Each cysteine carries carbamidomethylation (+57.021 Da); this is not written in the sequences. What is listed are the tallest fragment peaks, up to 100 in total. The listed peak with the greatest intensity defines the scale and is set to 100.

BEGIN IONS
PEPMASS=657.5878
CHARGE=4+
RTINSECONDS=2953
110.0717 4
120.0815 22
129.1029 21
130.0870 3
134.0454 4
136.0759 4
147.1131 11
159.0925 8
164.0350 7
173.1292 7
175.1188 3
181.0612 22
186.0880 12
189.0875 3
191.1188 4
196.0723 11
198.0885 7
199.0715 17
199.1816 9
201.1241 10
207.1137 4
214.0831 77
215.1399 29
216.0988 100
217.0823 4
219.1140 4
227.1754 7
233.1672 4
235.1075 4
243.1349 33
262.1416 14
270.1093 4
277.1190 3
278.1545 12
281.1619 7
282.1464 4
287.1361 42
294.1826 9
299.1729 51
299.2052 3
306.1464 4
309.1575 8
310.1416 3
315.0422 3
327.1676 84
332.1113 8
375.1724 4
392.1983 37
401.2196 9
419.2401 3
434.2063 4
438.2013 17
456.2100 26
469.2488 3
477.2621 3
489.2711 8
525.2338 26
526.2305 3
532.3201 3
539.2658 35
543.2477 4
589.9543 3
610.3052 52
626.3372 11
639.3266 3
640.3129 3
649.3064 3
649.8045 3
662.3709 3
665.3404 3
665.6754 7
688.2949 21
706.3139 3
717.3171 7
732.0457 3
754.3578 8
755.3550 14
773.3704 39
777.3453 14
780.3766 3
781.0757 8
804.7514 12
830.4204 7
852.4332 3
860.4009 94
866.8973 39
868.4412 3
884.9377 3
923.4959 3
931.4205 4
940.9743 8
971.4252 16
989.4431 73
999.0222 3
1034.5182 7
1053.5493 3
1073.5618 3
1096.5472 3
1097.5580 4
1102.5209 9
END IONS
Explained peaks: y1 (134.0454); y2 (262.1416); y4 (489.2711); y5 (626.3372); y7 (830.4204); y9 (1034.5182); y14++ (780.3766); y16+++ (589.9543); y17++ (940.9743); y18+++ (665.3404); y20++ (1097.5580); y20+++ (732.0457); y21+++ (781.0757); y22+++ (804.7514); b2 (216.0988); b3 (287.1361); b4 (434.2063); b2-H2O (198.0885); b2-NH3 (199.0715); b3-NH3 (270.1093); internal-GAG (186.0880); internal-AFS (306.1464); Imm-H (110.0717); Imm-F (120.0815); y18+++ isotope (665.6754)
Interpretation: SQAFSLILAHHIM[+15.9949]GAGFGFHNIKD (0.99)
Modifications: oxidation on M13
Formula: C120H179N33O32S
Intensity explained: 23%
Backbone bonds with an ion: 13 of 23
Protein match: Toll-like receptor 5 (TLR5, O60602)
Taxon: Homo sapiens
Measured neutral mass: 2626.322 Da

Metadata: The sample was taken from Homo sapiens. MS2 fragmentation method: HCD.